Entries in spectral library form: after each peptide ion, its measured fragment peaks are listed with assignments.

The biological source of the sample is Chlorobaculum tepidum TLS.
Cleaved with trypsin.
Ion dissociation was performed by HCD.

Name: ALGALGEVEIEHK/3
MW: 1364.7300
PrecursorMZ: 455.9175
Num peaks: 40
183.112 14
183.149 24
185.128 41 b2
185.165 10
186.124 11
187.071 14 int GE
197.128 17
199.181 9
201.123 10
211.144 20
223.109 11
228.134 10
231.113 25
242.150 44 b3
244.165 41
249.123 11
266.161 24 y2-H2O
267.109 11 int EH
284.172 48 y2
300.155 11 int LGE
304.162 19
357.250 11
377.182 18
395.205 17 y3-H2O
405.177 15
413.214 20 y3
417.245 26
470.741 16 y8^2
477.177 9
509.237 10 int EIEH
526.299 21 y4
527.284 13 y9^2
635.315 11
637.333 11 y5-H2O
655.341 47 y5
754.410 53 y6
799.432 15
883.454 18 y7
922.463 16 y8-H2O
940.473 100 y8
Conf.: 99%

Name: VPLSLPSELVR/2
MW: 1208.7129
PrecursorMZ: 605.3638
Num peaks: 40
183.149 21 int PL-CO
197.129 16 b2
201.123 3 int LS
211.144 14 int PL
280.166 11 int PLS-H2O
292.203 1 b3-H2O
296.197 1
298.177 16 int PLS
298.194 1
310.213 3 b3
314.135 1 int PSE
350.704 3 y6^2
365.255 3
379.235 7 b4-H2O
383.267 4
387.272 2 y3
393.250 10
397.246 6 b4
411.261 7 int PLSL
427.219 3 int LPSE
464.324 3
482.335 5 a5
492.319 4 b5-H2O
510.329 2 b5
516.317 1 y4
526.289 2 int PSELV
546.825 4 y10-H2O^2
555.831 19 y10^2
593.310 2
603.346 3 y5
682.389 2 y6-H2O
683.374 3 y6-NH3
700.400 100 y6
813.483 17 y7
882.505 2 y8-H2O
900.515 73 y8
995.585 2 y9-H2O
1013.599 42 y9
1013.722 1
1110.652 11 y10
Conf.: 99%

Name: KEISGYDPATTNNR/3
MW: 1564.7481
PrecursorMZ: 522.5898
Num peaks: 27
215.138 10
240.134 19 b2-H2O
272.135 11 y2-NH3
301.059 14
371.230 11 b3
378.194 28 y7-H2O^2
387.199 27 y7^2
403.205 15 y3
423.151 16 int SGYD
491.788 22
504.253 35 y4
515.283 26 b5
569.284 10
605.301 100 y5
658.327 16 y6-H2O
660.339 9 b6-H2O
676.337 43 y6
678.346 21 b6
684.293 12
734.885 16
746.167 9
755.383 15 y7-H2O
773.390 37 y7
775.365 12 b7-H2O
793.374 97 b7
955.841 9
961.464 11 b9
Conf.: 99%

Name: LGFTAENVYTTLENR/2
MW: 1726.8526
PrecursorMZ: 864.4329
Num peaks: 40
183.149 4
197.128 4
205.097 4 int GF
221.128 5 int FT-CO
231.113 8 int FT-H2O
244.092 6 int EN
249.123 7 int FT
272.135 6 y2-NH3
288.134 16 int GFT-H2O
289.162 22 y2
306.145 10 int GFT
315.130 4 int AEN
318.181 8 b3
341.146 4
359.171 8
377.182 6 int NVY
401.217 6 b4-H2O
418.204 9 y3
531.288 10 y4
632.336 18 y5
733.384 33 y6
828.458 4
829.460 5
879.422 6 y7-NH3
896.447 100 y7
928.529 5
995.515 30 y8
1056.588 6
1092.530 5 y9-NH3
1109.559 59 y9
1171.623 4
1172.619 7
1220.592 5 y10-H2O
1221.581 7 y10-NH3
1238.601 55 y10
1272.666 5
1273.659 7
1292.619 4 y11-NH3
1309.640 42 y11
1410.688 22 y12
Conf.: 99%